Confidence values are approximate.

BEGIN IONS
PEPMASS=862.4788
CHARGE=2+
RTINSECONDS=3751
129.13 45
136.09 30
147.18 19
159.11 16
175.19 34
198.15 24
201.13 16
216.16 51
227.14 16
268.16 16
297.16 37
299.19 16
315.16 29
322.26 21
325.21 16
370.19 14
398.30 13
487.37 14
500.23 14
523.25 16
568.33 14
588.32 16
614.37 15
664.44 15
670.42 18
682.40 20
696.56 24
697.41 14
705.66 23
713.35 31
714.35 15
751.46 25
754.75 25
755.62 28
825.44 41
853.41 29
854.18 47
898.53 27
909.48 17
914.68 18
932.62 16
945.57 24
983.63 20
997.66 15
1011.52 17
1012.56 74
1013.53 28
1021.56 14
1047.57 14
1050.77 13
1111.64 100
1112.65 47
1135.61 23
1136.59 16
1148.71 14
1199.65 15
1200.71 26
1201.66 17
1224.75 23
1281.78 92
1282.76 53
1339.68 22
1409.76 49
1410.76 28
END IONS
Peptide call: NTVQGIVNFYTALRK [0.99]
Modified residues: none
Elemental formula: C78H126N22O22
Error: +0.8 ppm
From protein: Midasin (Mdn1, A2ANY6)
Protein positions: 928-942
Neutral mass: 1722.943 Da
Residues whose order the peaks leave open: N1-T2, A12-R14
Fragment annotation:
y1-H2O 129.13
immonium Y 136.09
y1 147.18
b2-H2O 198.15
b2 216.16
b3-H2O 297.16
b3 315.16
y3-H2O 398.30
y4 487.37
b5 500.23
y5 588.32
y12-H2O 2+ 696.56
y12 2+ 705.66
y6 751.46
parent-H2O 2+ 853.41
y7 898.53
a9 945.57
y8 1012.56
y8 isotope 1013.53
y9 1111.64
y9 isotope 1112.65
y10 1224.75
y11 1281.78
y11 isotope 1282.76
y12 1409.76
y12 isotope 1410.76

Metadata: This one is from Mus musculus. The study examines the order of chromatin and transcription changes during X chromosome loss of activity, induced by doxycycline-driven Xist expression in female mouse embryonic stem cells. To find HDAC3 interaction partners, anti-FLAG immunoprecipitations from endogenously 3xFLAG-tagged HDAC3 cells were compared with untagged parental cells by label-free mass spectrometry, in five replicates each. The sample: strain: TX1072 female embryonic stem cell line or derived clone; material: embryonic stem cell nuclear extract; extract: anti-FLAG immunoprecipitation, on-bead digest. The protease used was trypsin. Acquired on Orbitrap Fusion with HCD. Fragment m/z values are accurate only to about 0.5.